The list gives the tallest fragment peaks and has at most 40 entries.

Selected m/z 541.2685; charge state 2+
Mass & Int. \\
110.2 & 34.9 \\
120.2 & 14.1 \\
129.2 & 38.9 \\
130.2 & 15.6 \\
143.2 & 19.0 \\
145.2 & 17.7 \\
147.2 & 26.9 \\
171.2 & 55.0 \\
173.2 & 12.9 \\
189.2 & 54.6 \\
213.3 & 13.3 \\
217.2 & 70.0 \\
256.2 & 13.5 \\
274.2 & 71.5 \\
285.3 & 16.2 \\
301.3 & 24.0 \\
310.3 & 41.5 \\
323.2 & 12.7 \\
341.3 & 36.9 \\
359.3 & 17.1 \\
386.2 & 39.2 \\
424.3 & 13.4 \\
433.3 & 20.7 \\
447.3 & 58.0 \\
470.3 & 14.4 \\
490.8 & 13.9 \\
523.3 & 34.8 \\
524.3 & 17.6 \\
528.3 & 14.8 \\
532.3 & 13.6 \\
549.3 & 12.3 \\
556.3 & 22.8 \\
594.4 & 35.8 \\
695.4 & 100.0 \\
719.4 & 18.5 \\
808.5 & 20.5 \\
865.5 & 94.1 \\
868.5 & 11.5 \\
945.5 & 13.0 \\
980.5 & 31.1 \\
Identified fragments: 147.2 = y1 | 310.3 = y2 | 447.3 = y3 | 594.4 = y4 | 695.4 = y5 | 808.5 = y6 | 865.5 = y7 | 433.3 = y7^2 | 980.5 = y8 | 490.8 = y8^2 | 217.2 = b2 | 274.2 = b3 | 129.2 = y1-18 | 424.3 = y7-18^2 | 256.2 = b3-18 | 470.3 = b5-18 | 189.2 = a2 | 532.3 = precursor-18^2 | 110.2 = Imm-H | 120.2 = Imm-F
Plausible peptides:
#1 TDGLTFHYK, firm
Elemental formula: C50H72N12O15
Monoisotopic mass: 1080.5240 Da
Mass error: -1.4 ppm
Matched intensity: 65%
Backbone bonds with an ion: 8 of 8
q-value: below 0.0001
Measured neutral mass: 1080.522 Da

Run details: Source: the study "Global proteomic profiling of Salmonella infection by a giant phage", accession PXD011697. Conditions of this sample: organism: Salmonella enterica serovar Typhimurium; material: cells; medium: M9CA medium with glucose. Protease used: trypsin. Source instrument: Orbitrap Fusion Lumos. MS2 resolution: low (0.5 m/z tolerance).